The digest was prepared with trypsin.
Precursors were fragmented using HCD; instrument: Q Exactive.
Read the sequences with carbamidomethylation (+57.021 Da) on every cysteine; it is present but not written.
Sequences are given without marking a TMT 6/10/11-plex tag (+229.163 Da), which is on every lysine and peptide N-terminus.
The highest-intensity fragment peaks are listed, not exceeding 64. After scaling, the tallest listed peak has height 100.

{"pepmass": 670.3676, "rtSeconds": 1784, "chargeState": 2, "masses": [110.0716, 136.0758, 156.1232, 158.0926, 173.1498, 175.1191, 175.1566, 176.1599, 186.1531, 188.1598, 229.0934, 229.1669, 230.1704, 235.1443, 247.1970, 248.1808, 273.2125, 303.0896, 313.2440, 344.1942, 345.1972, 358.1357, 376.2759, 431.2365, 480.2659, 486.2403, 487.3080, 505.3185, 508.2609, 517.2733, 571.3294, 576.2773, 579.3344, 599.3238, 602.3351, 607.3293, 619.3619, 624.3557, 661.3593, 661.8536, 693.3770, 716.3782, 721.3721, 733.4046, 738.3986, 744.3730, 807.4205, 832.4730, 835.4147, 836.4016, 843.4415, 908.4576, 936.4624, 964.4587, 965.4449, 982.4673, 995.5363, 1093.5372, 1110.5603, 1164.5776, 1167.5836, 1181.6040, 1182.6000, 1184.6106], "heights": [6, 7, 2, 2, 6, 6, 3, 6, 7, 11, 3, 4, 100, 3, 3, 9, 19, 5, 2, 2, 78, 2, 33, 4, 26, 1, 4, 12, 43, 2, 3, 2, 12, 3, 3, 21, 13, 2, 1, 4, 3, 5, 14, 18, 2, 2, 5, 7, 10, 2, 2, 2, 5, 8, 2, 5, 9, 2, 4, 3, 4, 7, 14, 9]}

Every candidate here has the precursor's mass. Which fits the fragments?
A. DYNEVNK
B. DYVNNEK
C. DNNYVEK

DYVNNEK, choice B. Number of matched b and y ions: 6 for A, 12 for B and 6 for C.

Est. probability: 99%
Peak annotations:
ion	m/z
imm(Y)	136.0758
int. NN	229.0934
intact tag	230.1704
b1+	345.1972
int. NNE	358.1357
y1+	376.2759
a2+	480.2659
y2-H2O+	487.3080
y2+	505.3185
b2+	508.2609
a3+	579.3344
y3-NH3+	602.3351
b3+	607.3293
y3+	619.3619
precursor-H2O++	661.3593
precursor-NH3++	661.8536
a4+	693.3770
y4-NH3+	716.3782
b4+	721.3721
y4+	733.4046
a5+	807.4205
y5+	832.4730
b5+	835.4147
a6+	936.4624
b6+	964.4587
y6+	995.5363